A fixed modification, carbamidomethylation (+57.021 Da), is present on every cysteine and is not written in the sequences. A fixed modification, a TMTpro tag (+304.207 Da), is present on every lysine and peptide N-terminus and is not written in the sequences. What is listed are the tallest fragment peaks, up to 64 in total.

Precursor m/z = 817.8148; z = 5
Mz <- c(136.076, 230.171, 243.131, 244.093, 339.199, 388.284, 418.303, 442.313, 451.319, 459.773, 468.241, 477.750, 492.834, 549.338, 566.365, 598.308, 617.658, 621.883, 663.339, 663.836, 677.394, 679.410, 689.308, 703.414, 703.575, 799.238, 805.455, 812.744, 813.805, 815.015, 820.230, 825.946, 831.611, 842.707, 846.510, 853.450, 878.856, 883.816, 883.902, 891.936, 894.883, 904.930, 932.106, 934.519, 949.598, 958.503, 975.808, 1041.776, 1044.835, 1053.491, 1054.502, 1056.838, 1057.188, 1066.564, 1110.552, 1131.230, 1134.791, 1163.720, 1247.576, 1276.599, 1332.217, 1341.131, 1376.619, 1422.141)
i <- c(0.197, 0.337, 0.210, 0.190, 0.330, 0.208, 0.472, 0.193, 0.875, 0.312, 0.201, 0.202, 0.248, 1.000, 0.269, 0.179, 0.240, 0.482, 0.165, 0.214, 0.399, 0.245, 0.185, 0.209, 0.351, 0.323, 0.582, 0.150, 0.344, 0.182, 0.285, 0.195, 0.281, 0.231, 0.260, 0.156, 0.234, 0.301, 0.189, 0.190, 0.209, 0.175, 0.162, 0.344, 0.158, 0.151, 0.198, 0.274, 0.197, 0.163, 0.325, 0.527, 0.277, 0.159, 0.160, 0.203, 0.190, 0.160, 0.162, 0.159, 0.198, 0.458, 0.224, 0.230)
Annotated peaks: y1 (451.32), y2^2 (442.31), y3^2 (492.83), y5^2 (621.88), y6^2 (703.41), b1 (418.30), b2 (549.34), b3 (677.39), b4 (805.46), b15^2 (1110.55), b20^2 (1422.14), immonium Y (136.08)
Proposed peptide: LMQQLQDLEECREELDTDEYEETKK
Estimated probability: 90%
Other candidates: none
Calculated monoisotopic mass: 4084.0438 Da | Error: -1.5 ppm | Cleavages seen: 10 of 24 | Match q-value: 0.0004 | Protein: Protein LZIC (LZIC, Q8WZA0) | Organism: Homo sapiens | Stretches of unproven order: L5-L15, D16-E19

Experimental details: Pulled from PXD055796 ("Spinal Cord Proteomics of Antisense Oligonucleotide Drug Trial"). Species of origin: Homo sapiens. Sample conditions: run type: fraction series; material: spinal cord tissue; extract: high-pH reversed-phase peptide fraction; fraction: 62. Proteins were digested with trypsin. MS instrument: Orbitrap Astral | fragmentation: HCD.